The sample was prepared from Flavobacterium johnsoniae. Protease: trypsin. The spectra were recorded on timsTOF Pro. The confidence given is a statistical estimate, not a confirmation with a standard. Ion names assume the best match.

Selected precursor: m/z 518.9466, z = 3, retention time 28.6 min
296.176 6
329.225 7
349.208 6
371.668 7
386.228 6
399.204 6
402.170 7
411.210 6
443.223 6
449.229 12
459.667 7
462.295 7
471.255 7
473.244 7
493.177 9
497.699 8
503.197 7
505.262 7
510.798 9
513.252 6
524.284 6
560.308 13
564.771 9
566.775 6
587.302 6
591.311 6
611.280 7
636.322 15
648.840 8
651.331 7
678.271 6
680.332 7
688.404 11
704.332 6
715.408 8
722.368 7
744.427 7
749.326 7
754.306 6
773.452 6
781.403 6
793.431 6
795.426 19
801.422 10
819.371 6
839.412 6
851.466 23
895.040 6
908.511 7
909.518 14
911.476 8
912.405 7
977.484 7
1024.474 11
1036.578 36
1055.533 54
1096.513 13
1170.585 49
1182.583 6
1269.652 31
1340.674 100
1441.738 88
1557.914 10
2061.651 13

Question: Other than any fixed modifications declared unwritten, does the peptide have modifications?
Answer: Nope.

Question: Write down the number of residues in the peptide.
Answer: 14 residues.

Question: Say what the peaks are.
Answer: 560.31 y5; 688.40 y6; 851.47 y7; 1170.59 y10; 1269.65 y11; 1340.67 y12; 1441.74 y13

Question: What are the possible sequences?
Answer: LTAVDGFYKNEAVK
Confidence in the match: very strong, 99%
Runners-up: nothing close
Likely interfering peptide: KLDFAITTK (2+, m/z 518.81): 349.21 y3; 462.30 y4; 795.43 y7; 908.51 y8